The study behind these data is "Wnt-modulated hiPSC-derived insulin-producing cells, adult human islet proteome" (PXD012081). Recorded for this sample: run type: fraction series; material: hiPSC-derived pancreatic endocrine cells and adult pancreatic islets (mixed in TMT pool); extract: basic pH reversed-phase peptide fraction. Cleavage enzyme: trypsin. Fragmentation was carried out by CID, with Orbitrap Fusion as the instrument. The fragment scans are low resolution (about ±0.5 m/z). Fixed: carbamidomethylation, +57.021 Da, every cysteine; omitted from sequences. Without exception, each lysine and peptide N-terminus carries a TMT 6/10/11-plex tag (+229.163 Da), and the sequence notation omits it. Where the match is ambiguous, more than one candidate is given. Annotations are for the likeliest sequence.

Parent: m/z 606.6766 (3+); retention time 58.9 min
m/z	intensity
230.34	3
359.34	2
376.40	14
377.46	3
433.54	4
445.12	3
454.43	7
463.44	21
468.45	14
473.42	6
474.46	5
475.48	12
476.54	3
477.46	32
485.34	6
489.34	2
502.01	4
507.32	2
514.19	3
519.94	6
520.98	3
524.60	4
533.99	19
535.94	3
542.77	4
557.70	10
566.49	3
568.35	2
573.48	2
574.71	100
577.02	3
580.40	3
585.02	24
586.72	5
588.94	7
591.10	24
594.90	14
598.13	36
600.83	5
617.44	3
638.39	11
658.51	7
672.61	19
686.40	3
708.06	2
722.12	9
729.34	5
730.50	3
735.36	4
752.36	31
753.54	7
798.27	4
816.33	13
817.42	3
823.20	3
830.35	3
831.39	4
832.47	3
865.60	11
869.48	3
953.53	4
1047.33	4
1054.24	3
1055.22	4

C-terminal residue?
Residue: lysine (K).

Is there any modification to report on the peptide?
No, none to report.

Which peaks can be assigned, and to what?
y1 +K (376.40), y2 +V (475.48), y3 +Y (638.39), y4 +N (752.36), y5 +I (865.60), y5(2+) (433.54), y6(2+) +H (502.01), b4 (729.34), b5 +S (816.33), b6 +H (953.53), b6(2+) (477.46), b7(2+) +I (533.99), b8(2+) +N (591.10), b9(2+) +Y (672.61), b10(2+) +V (722.12), b6-H2O(2+) (468.45), y1 isotope (377.46), y2 isotope (476.54), y4 isotope (753.54), b5 isotope (817.42)

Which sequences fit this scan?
{"ELEQSHINYVK": 0.99}

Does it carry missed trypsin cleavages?
No.